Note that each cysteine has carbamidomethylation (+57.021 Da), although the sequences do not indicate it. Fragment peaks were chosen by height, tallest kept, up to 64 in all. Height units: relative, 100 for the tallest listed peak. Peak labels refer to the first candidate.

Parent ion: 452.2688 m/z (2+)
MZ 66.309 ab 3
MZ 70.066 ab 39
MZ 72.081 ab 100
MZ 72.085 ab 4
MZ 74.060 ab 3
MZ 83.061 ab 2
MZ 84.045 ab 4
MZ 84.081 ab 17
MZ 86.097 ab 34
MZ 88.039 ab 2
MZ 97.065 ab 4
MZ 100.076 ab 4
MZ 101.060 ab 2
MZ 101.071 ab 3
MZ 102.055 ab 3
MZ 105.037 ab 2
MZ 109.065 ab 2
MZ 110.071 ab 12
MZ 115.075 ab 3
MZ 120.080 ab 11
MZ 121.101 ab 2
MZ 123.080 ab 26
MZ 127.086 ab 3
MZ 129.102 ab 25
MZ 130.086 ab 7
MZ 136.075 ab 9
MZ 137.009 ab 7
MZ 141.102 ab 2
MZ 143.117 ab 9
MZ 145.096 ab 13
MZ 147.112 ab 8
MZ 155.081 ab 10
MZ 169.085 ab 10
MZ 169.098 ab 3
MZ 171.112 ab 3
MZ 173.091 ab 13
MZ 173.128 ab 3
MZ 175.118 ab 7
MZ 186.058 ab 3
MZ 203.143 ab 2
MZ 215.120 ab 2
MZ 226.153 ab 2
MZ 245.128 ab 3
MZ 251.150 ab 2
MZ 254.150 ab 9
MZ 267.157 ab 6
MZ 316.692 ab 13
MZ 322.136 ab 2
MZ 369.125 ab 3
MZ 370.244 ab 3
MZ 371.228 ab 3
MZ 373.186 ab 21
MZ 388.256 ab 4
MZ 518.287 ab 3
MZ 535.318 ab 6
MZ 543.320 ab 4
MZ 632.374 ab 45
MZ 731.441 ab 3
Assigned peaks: 70.066 is immonium P | 72.081 is immonium V | 74.060 is immonium T | 84.045 is immonium Q-NH3 | 84.081 is immonium K-NH3 | 86.097 is immonium L/I | 101.071 is immonium Q | 120.080 is immonium F | 129.102 is y1-H2O | 130.086 is y1-NH3 | 145.096 is a2 | 147.112 is y1 | 155.081 is b2-H2O | 173.091 is b2 | 245.128 is int PF | 254.150 is b3-H2O | 316.692 is y5(2+) | 370.244 is y3-H2O | 371.228 is y3-NH3 | 373.186 is int PFQ | 388.256 is y3 | 535.318 is y4 | 632.374 is y5 | 731.441 is y6
Best match: ATVPFQLK 99%
PTMs: none
Elemental formula: C43H70N10O11
Explained intensity: 72%
Backbone bonds with an ion: 5 of 7
Order taken from the database: A1-T2, Q6-L7

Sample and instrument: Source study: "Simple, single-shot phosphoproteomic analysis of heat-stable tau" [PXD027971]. The study covers Macaca mulatta and Rattus norvegicus. Recorded for this sample: material: dorsolateral prefrontal cortex; time: 7 years of age; age group: young; extract: heat-stable fraction, total lysate (unenriched). Cleaved with trypsin. Data acquired on Q Exactive.